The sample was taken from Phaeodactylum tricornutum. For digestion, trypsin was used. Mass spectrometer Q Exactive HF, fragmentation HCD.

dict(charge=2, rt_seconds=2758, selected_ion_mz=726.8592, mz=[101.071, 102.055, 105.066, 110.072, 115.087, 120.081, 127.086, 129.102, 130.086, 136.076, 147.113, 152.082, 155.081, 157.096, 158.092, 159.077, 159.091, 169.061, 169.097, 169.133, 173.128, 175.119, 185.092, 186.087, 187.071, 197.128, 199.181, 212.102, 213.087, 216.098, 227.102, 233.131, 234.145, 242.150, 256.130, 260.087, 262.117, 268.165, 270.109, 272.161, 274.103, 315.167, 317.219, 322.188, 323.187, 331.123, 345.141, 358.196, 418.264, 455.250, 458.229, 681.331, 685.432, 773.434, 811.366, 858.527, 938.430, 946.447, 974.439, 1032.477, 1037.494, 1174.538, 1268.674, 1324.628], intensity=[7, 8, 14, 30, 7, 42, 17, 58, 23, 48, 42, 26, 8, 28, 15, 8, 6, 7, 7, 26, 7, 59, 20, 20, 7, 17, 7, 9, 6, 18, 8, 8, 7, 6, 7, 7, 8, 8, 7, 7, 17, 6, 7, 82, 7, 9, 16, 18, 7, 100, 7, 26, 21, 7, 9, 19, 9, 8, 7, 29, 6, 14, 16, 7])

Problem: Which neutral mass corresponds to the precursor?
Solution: 1451.704 Da, i.e. (m/z − 1.00728) × 2.

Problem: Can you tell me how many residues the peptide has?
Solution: 12 residues in total.

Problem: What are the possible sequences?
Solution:
  KGETVQEPFDFR | 0.99

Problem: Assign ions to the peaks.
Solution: {"101.07": "imm. Q", "102.06": "imm. E", "120.08": "imm. F", "158.09": "y1-17", "169.10": "b2-17", "175.12": "y1", "315.17": "b3", "322.19": "y2", "681.33": "y5", "938.43": "y7", "1037.49": "y8", "1324.63": "y11"}

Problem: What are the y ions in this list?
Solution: y1, y2, y5, y7, y8 and y11.

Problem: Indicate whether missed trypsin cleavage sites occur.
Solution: 1; cleavage was missed after K1.

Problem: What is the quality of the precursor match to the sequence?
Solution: The m/z should be 726.8595 in theory, so the error is -0.4 ppm.